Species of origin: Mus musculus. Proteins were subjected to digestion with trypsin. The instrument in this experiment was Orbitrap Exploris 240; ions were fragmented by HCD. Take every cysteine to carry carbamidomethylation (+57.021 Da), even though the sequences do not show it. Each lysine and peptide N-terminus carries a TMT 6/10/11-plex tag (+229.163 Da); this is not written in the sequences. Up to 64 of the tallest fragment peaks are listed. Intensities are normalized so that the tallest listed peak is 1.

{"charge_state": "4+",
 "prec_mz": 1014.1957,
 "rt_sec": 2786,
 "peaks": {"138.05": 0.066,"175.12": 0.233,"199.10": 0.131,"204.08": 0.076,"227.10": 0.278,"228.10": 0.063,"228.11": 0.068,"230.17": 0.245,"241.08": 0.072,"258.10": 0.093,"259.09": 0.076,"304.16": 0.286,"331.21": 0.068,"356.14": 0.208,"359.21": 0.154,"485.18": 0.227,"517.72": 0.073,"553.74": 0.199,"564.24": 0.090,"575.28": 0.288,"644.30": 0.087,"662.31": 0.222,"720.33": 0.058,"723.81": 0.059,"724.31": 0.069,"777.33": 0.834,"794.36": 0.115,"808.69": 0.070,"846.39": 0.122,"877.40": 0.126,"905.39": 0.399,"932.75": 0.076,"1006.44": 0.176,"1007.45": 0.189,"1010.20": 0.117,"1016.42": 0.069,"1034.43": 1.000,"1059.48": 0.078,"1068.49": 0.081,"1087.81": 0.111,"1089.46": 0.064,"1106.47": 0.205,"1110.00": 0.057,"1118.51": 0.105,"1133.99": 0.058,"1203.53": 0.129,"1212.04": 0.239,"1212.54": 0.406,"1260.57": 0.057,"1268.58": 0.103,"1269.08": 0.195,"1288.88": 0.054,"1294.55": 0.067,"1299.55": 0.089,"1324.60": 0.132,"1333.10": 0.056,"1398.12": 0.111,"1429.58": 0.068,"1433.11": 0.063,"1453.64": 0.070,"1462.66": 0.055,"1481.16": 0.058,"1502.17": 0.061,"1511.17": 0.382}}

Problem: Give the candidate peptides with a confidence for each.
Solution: ESESDQEPEEEIGMTSEKNPQDEQERMEER
Chance of being right: 99%

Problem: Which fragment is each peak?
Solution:
- b7, 1034.43
- b5, 777.33
- y18^2 iso1, 1212.54
- b6, 905.39
- b3, 575.28
- y2, 304.16
- int. EP, 227.10
- whole tag, 230.17
- y18^2, 1212.04
- y1, 175.12
- int. EPEE, 485.18
- b4, 662.31
- int. EPE, 356.14
- y8, 1106.47
- y8^2, 553.74
- y19^2 iso1, 1269.08
- y23^3, 1007.45
- a7, 1006.44
- b1, 359.21
- y20-NH3^2, 1324.60
- int. EP-CO, 199.10
- a6, 877.40
- y19^2, 1268.58
- int. QE, 258.10
- y4, 564.24
- b4-H2O, 644.30
- int. EE, 259.09
- int. EE-H2O, 241.08
- y22-NH3^2, 1453.64
- y11^2 iso1, 724.31
- b7-H2O, 1016.42
- y11-NH3, 1429.58
- a1, 331.21
- y23-NH3^2, 1502.17
- y11^2, 723.81
- y5, 720.33
- y20^2, 1333.10